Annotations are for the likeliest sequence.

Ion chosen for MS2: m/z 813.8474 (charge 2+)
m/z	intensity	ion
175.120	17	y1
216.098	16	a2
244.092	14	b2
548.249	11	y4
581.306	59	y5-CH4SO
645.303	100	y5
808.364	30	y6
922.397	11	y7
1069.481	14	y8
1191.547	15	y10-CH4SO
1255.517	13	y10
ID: NEQGEFNYPPM[Oxidation]ER (high, 99%)
Modified residues: oxidation on M11
Chemical formula: C69H99N19O25S
Theoretical neutral mass: 1625.6780 Da
Precursor error: +1.4 ppm
Cleavages seen: 8 of 12
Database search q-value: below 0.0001
Protein match: Succinate dehydrogenase flavoprotein subunit (sdhA, A0A4Y4B7Z2)
Residues: 594-606
Precursor neutral mass: 1625.680 Da
Order not shown by the fragments: N1-E2, G4-E5, P10-E12

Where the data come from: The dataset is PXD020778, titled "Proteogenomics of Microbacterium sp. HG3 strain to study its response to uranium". The material is from Microbacterium sp. Experimental condition: strain: HG3. Proteolytic enzyme: trypsin. Instrument | Q Exactive HF.